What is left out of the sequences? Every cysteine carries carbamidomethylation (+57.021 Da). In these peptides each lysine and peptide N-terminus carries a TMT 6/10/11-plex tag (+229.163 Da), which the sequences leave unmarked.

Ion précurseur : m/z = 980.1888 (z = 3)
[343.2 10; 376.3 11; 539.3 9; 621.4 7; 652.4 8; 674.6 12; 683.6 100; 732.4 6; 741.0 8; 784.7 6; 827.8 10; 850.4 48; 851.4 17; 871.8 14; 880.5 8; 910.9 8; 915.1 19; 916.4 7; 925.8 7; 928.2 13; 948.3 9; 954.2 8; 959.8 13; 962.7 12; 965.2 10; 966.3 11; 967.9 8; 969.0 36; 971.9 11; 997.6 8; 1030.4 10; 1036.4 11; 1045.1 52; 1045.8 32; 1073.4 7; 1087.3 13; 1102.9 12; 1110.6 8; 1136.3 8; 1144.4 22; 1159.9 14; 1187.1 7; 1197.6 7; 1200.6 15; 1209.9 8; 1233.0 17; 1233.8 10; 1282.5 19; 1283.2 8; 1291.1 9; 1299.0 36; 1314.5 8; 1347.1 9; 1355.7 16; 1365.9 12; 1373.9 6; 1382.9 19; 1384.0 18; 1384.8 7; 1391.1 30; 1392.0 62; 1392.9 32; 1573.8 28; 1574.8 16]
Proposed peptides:
1. LMFNDFLSSSSDKQNNLYK, 0.99
Calculated mass: 2937.5515 Da
Precursor mass error: -2.3 ppm
Cleavages seen: 18 of 18
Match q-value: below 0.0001
Observed mass: 2937.545 Da
Order not fixed by the main ion series: none
Peak annotations:
- b1, 343.2
- y1, 376.3
- y2, 539.3
- b3, 621.4
- y3, 652.4
- y7++, 683.6
- y8++, 741.0
- y9++, 784.7
- y10++, 827.8
- b5, 850.4
- b5 13C, 851.4
- y11++, 871.8
- y5, 880.5
- y12++, 915.1
- y13-H2O++, 962.7
- b13++, 966.3
- y13++, 971.9
- b6, 997.6
- b14++, 1030.4
- y14++, 1045.1
- b15++, 1087.3
- y15++, 1102.9
- b7, 1110.6
- b16++, 1144.4
- y16++, 1159.9
- b8, 1197.6
- b17++, 1200.6
- y17++, 1233.0
- b18++, 1282.5
- y18++, 1299.0
- y7, 1365.9
- b12, 1573.8
- b12 13C, 1574.8

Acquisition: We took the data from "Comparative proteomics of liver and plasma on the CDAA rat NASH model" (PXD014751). The sample was taken from Rattus norvegicus. The sample: strain: Han Wistar (RjHan:WI); time: 12 weeks on diet; diet: CDAA and CSAA animals mixed in one TMT plex. Proteins were cut into peptides with trypsin. The mass spectrometer used was Orbitrap Fusion Lumos, with CID as the fragmentation method. The fragment scans are low resolution (about ±0.5 m/z).